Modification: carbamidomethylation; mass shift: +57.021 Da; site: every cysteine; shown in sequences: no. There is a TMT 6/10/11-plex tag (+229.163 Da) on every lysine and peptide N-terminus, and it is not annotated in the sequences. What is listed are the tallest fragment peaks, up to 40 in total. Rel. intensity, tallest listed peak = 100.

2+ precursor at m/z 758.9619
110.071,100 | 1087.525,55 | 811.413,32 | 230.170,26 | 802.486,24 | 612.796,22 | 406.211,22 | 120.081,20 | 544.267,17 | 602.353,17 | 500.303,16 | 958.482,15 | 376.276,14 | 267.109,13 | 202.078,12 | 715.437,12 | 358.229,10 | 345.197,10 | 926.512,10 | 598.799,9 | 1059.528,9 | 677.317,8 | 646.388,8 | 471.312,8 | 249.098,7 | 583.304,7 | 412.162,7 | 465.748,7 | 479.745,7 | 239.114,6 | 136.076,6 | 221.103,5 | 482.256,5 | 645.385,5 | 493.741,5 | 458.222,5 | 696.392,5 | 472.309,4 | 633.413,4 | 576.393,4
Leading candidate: QIMIPESLK [0.99]
Molecular formula: C63[13C]8H123N13[15N]2O18S
Theoretical neutral mass: 1515.9100 Da
Mass error: -0.5 ppm
Matched intensity: 20%
Bond coverage: 6 of 8
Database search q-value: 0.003
Order not shown by the fragments: P5-E6, S7-L8
Fragment matches:
110.071,100 (n/a) | 1087.525,55 (n/a) | 811.413,32 (n/a) | 230.170,26 (cleaved tag) | 802.486,24 (y_5) | 612.796,22 (n/a) | 406.211,22 (n/a) | 120.081,20 (n/a) | 544.267,17 (n/a) | 602.353,17 (b_3) | 500.303,16 (n/a) | 958.482,15 (n/a) | 376.276,14 (y_1) | 267.109,13 (n/a) | 202.078,12 (n/a) | 715.437,12 (b_4) | 358.229,10 (b_1) | 345.197,10 (n/a) | 926.512,10 (n/a) | 598.799,9 (n/a) | 1059.528,9 (n/a) | 677.317,8 (n/a) | 646.388,8 (n/a) | 471.312,8 (b_2) | 249.098,7 (n/a) | 583.304,7 (n/a) | 412.162,7 (n/a) | 465.748,7 (n/a) | 479.745,7 (n/a) | 239.114,6 (n/a) | 136.076,6 (n/a) | 221.103,5 (n/a) | 482.256,5 (n/a) | 645.385,5 (n/a) | 493.741,5 (n/a) | 458.222,5 (n/a) | 696.392,5 (n/a) | 472.309,4 (n/a) | 633.413,4 (n/a) | 576.393,4 (y_3)

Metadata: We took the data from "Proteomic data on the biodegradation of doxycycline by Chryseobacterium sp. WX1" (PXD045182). Sample organism: Chryseobacterium sp. P567. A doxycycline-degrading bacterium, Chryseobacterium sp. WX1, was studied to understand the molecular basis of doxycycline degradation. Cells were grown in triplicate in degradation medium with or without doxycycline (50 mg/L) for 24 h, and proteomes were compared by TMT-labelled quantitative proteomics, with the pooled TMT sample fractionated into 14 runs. The sample: strain: WX1; material: cells; time: 24 h; medium: doxycycline degradation medium. Enzymatic digestion was performed using trypsin. Measured on Orbitrap Exploris 480 (HCD).